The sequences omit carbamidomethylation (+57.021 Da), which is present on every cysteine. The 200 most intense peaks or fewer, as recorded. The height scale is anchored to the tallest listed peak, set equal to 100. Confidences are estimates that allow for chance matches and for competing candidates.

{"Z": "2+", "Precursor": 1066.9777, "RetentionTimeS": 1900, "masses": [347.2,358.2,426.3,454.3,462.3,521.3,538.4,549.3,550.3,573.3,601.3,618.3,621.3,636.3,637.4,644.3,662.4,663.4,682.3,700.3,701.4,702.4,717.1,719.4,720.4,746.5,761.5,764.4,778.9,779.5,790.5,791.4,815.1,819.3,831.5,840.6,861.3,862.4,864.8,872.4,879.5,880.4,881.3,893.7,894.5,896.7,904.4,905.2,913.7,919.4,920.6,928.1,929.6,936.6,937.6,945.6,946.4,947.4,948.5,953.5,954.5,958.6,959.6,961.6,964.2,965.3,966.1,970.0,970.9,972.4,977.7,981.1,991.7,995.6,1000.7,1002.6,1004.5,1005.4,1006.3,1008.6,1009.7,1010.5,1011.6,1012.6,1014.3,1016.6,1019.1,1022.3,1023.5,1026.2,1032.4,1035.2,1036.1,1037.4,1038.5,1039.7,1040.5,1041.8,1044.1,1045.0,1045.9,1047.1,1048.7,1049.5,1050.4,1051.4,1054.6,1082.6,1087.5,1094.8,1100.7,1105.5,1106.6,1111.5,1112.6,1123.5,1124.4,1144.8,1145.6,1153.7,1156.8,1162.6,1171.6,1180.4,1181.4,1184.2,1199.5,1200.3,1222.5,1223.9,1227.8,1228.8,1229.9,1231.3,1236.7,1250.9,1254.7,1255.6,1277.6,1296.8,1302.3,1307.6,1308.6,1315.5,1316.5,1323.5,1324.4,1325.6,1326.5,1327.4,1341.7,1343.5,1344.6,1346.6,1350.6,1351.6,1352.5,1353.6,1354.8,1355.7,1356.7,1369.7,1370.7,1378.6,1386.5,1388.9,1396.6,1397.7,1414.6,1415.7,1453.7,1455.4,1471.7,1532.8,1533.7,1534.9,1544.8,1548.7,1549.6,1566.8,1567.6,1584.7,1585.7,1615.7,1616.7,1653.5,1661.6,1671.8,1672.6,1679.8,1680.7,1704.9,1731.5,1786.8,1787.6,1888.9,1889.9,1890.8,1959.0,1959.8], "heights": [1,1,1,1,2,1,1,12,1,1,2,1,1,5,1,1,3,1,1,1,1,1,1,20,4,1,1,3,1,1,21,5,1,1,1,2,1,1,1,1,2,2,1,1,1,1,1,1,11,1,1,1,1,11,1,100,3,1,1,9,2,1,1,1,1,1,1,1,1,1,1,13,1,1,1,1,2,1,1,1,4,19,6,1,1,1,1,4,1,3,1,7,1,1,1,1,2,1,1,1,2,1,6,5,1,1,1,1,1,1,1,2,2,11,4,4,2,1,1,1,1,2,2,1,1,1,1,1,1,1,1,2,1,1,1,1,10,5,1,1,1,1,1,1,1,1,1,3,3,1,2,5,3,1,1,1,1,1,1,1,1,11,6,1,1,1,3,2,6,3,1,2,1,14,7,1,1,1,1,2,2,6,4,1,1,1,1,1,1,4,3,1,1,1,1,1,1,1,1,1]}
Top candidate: DGAPLM(ox)YDE(me)TGYAGLSDTAR (confidence 90%)
Modifications: oxidation on M6 and methylation on E9 | Precursor error: +1.9 ppm | Explained intensity: 66% | Bonds covered: 15 of 19 | Organism: Mycobacterium tuberculosis | Observed mass: 2131.941 Da
Peak assignments:
y4 462.3
y5 549.3
y5 13C 550.3
y6 662.4
y6 13C 663.4
y7 719.4
y7 13C 720.4
b7 764.4
y8 790.5
y8 13C 791.4
b8 879.5
y17-H2O 2+ 936.6
y17 2+ 945.6
y9 953.5
y9 13C 954.5
y18 2+ 981.1
y19 2+ 1009.7
y10 1010.5
y10 13C 1011.6
b9 1022.3
b9 13C 1023.5
y11 1111.5
y11 13C 1112.6
b10 1123.5
b10 13C 1124.4
y12 1254.7
y12 13C 1255.6
b12-H2O 1325.6
b12-H2O 13C 1326.5
b12 1343.5
b12 13C 1344.6
y13 1369.7
y13 13C 1370.7
b13-H2O 1396.6
b13-H2O 13C 1397.7
b13 1414.6
b13 13C 1415.7
y14 1532.8
y14 13C 1533.7
b15-NH3 1567.6
b15 1584.7
b15 13C 1585.7
y15 1679.8
y15 13C 1680.7

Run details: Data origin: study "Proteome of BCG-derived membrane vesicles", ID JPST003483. The biological material was derived from Mycobacterium tuberculosis variant bovis BCG. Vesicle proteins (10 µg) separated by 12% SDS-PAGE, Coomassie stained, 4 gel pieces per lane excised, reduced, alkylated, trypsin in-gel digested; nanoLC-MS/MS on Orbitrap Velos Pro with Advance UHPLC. Sample conditions: strain: BCG; material: membrane vesicles; extract: SDS-PAGE in-gel tryptic digest. Proteolytic enzyme: trypsin. Analysis was carried out on LTQ Orbitrap Velos Pro. Low-resolution MS/MS; allow 0.5 m/z on fragment masses.